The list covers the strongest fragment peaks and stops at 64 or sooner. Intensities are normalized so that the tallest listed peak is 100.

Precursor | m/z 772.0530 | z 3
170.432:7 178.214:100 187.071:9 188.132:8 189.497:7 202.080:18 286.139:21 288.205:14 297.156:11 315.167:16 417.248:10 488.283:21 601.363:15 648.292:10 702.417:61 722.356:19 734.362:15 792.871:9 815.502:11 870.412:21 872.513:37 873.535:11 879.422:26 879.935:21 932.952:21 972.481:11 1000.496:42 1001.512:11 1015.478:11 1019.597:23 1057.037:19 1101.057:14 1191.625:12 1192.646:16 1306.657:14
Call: NSLK(gg)EANHDGDFGITLAELR, confident
Modifications: a diglycine remnant of ubiquitin on K4 | Elemental formula: C98H156N30O35 | Matched intensity: 58% | Backbone bonds with an ion: 14 of 19 | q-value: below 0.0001 | Protein match: Plasma membrane calcium-transporting ATPase 1 (ATP2B1, P20020) | Protein's organism: Homo sapiens
Marked peaks:
170.432 7 ?
178.214 100 ?
187.071 9 ?
188.132 8 ?
189.497 7 ?
202.080 18 b2
286.139 21 ?
288.205 14 y2
297.156 11 b3-H2O
315.167 16 b3
417.248 10 y3
488.283 21 y4
601.363 15 y5
648.292 10 b11++
702.417 61 y6
722.356 19 y13++
734.362 15 ?
792.871 9 ?
815.502 11 y7
870.412 21 y16-H2O++
872.513 37 y8
873.535 11 ?
879.422 26 y16++
879.935 21 ?
932.952 21 ?
972.481 11 ?
1000.496 42 y17++
1001.512 11 ?
1015.478 11 ?
1019.597 23 y9
1057.037 19 y18++
1101.057 14 ?
1191.625 12 y11
1192.646 16 ?
1306.657 14 y12

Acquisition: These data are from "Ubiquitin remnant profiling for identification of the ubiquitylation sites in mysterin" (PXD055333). Sample from Homo sapiens. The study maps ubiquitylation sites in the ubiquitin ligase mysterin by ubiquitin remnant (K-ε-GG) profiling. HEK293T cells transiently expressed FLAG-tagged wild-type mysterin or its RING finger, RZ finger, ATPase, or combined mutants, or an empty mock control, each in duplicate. Conditions of this sample: strain: HEK293T; material: cells; genotype: mysterin ATPase mutant (K2426A/K2775A) overexpression; extract: K-ε-GG ubiquitin remnant peptide enrichment. The peptides come from proteins digested with trypsin. Acquired on Orbitrap Fusion Lumos with HCD.